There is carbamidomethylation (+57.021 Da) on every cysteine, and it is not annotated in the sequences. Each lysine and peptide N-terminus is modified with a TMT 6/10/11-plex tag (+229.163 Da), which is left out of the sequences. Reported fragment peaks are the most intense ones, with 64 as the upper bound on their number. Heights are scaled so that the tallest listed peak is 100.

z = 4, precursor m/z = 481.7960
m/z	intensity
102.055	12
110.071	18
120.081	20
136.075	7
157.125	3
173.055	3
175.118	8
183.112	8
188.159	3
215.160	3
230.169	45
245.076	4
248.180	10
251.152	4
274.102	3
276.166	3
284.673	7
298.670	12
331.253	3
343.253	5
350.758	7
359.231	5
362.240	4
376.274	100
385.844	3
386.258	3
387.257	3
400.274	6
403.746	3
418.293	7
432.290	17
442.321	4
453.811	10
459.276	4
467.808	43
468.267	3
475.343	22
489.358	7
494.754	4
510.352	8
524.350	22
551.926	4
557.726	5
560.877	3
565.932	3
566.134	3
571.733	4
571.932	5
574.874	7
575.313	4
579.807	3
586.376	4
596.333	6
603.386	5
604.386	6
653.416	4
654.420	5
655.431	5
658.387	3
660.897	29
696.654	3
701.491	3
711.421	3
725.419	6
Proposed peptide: LKYALTGDEVK (confidence 0.99)
Monoisotopic mass: 1923.1649 Da
Share of listed intensity explained: 59%
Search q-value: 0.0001
Neutral mass: 1923.155 Da
Stretches of unproven order: none
Peak annotations:
102.055  Imm-E
136.075  Imm-Y
173.055  int GD
230.169  intact tag
245.076  int DE
274.102  int TGD
343.253  b1
350.758  b2(2+)
376.274  y1
432.290  b3(2+)
467.808  b4(2+)
475.343  y2
524.350  b5(2+)
574.874  b6(2+)
586.376  y3-H2O
603.386  b7(2+)
604.386  y3
660.897  b8(2+)
725.419  b9(2+)

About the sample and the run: Source species: Mus musculus. Recorded for this sample: material: CD4+ T cell blasts; extract: streptavidin affinity purification; mixed: p110δ-AviTag vs control pull-down, unstimulated vs TCR-stimulated. Cleaved with trypsin. Measured on Q Exactive Plus (HCD).